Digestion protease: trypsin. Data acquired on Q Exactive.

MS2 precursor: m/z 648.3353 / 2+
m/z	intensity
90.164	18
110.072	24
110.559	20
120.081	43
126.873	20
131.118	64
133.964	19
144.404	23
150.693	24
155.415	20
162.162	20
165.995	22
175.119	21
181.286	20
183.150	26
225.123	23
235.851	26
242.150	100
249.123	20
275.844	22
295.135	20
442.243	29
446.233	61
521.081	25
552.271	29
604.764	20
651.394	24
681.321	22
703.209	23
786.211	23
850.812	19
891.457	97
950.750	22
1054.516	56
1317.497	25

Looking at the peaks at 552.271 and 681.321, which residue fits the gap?
Observed difference: 129.050. Matching residue: glutamate (E). Residue mass: 129.043.

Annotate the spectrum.
120.081 = immonium F; 175.119 = y1; 225.123 = b2-NH3; 242.150 = b2; 249.123 = int. FT; 446.233 = y7++; 552.271 = y4; 681.321 = y5; 891.457 = y7; 1054.516 = y8

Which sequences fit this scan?
LQYPLEEFTR
Confidence: very strong, 99%
Could also be: none close